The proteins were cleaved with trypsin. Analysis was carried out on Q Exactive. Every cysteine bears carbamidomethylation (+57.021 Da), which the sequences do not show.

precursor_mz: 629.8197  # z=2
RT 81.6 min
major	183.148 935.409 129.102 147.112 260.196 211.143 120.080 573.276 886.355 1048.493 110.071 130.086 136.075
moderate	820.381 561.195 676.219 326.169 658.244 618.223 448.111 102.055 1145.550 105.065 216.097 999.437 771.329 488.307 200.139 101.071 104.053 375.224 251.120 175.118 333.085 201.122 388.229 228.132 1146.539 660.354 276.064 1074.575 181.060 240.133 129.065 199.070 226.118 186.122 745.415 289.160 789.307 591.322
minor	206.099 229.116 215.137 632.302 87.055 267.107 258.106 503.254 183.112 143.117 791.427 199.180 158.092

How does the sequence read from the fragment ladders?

The 2+ precursor at m/z 629.8197 corresponds to a neutral mass of 1257.625 Da.

y series, C-terminal residue first, counted from water plus a proton (19.018):
y1 147.112: +128.094 = K
y2 260.196: +113.084 = L/I
y3 375.224: +115.028 = D
y4 488.307: +113.083 = L/I
y6 660.354: +172.047 = a gap that could be D + G
y7 820.381: +160.027 = C(+57.02)
y8 935.409: +115.028 = D
y9 1048.493: +113.084 = L/I
y10 1145.550: +97.057 = P
Remainder from the last y ion to MH+: 113.08 = L/I

b-ion series, N-terminus onward, starting at 1.007 (a proton):
b2 211.143: +210.136 = a gap that could be L/I + P
b ion 771.329: +560.186 = a stretch that the mass alone does not identify
b ion 999.437: +228.108 = a gap that could be D + L/I, or E + V, or M + P
Interval from the last b ion to the full peptide (MH+ less H2O): 241.18 = a gap that could be K + L/I

That gives LPLDC{172.047}LDLK; these steps do not settle the rest. Read L as L or I.

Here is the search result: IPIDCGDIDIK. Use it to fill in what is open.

172.047 Da is GD, whose residues add up to 172.048.
Its calculated mass is 1257.627 Da, and the precursor gives 1257.625.

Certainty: secure
Assignments: {"147.112": "y1 +K", "260.196": "y2 +I", "375.224": "y3 +D", "488.307": "y4 +I", "660.354": "y6 +GD", "820.381": "y7 +C", "935.409": "y8 +D", "1048.493": "y9 +I", "1145.550": "y10 +P", "573.276": "y10++", "211.143": "b2 +IP", "771.329": "b7", "999.437": "b9 +ID", "129.102": "y1-H2O", "130.086": "y1-NH3", "183.148": "a2", "201.122": "ID-CO internal", "229.116": "ID internal", "276.064": "DC internal", "326.169": "PID internal", "333.085": "DCG internal", "448.111": "DCGD internal", "658.244": "PIDCGD internal"}